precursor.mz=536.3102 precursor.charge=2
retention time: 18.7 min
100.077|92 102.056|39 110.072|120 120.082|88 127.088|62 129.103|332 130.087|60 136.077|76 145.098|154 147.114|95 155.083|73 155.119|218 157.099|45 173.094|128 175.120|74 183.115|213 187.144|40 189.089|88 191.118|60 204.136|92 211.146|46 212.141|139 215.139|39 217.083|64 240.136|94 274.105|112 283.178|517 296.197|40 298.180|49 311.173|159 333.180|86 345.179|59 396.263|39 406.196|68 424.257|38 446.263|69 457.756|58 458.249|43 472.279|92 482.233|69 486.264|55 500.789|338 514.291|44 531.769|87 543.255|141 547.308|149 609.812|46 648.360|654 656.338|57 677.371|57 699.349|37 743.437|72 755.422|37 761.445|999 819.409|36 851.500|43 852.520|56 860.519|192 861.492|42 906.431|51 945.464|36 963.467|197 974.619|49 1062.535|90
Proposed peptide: AGT(-h2o)VITTLGEK - high, 90%
Formula: C47H82N12O16
Calculated monoisotopic mass: 1070.5972 Da
Share of listed intensity explained: 53%
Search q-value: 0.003
Measured neutral mass: 1070.606 Da
Ion assignments:
102.056  imm(E)
129.103  y1-H2O
130.087  y1-NH3
147.114  y1
240.136  int. GT(-h2o)V
283.178  a4
296.197  int. T(-h2o)VI
311.173  b4
333.180  y3
396.263  a5
424.257  b5
446.263  y4
472.279  y9^2
500.789  y10^2
547.308  y5
648.360  y6
743.437  y7-H2O
761.445  y7
860.519  y8

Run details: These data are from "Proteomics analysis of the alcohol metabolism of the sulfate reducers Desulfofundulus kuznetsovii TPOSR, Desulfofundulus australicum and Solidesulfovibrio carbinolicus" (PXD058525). Sample details: material: cells; genotype: wild type; treatment: electron donor: ethanol; dose: 20 mM; medium: sulfate basal medium with cobalt and vitamin B12; time: mid-exponential phase. Proteins were digested with trypsin. Acquired on Orbitrap Exploris 480 with HCD.